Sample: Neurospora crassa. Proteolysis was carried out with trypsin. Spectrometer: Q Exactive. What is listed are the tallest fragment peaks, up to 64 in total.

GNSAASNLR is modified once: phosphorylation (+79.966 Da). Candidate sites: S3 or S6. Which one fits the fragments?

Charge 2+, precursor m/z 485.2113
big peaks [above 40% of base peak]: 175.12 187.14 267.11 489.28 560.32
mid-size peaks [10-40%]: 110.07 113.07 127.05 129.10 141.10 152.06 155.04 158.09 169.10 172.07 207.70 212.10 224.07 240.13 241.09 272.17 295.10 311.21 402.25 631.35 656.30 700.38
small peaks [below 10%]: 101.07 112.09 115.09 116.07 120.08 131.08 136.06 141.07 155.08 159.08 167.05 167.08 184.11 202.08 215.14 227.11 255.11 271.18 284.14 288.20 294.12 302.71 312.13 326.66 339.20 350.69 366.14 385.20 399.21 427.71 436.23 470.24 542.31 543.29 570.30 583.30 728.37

Site: S3. Peptide: GNS[+79.9663]AASNLR. The ion evidence from y4+ at 489.28, y5+ at 560.32 and y6+ at 631.35 matches a modified S3 and not a modification on S6.

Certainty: high
Peaks accounted for: 112.09 -> immonium R-NH3; 131.08 -> int. AS-CO; 141.07 -> int. AS-H2O; 155.04 -> b2-NH3+; 158.09 -> y1-NH3+; 159.08 -> int. AS; 172.07 -> b2+; 175.12 -> y1+; 202.08 -> int. SN; 241.09 -> b3-H3PO4+; 271.18 -> y2-NH3+; 288.20 -> y2+; 312.13 -> b4-H3PO4+; 350.69 -> y7-H3PO4++; 402.25 -> y3+; 489.28 -> y4+; 542.31 -> y5-H2O+; 543.29 -> y5-NH3+; 560.32 -> y5+; 631.35 -> y6+; 700.38 -> y7-H3PO4+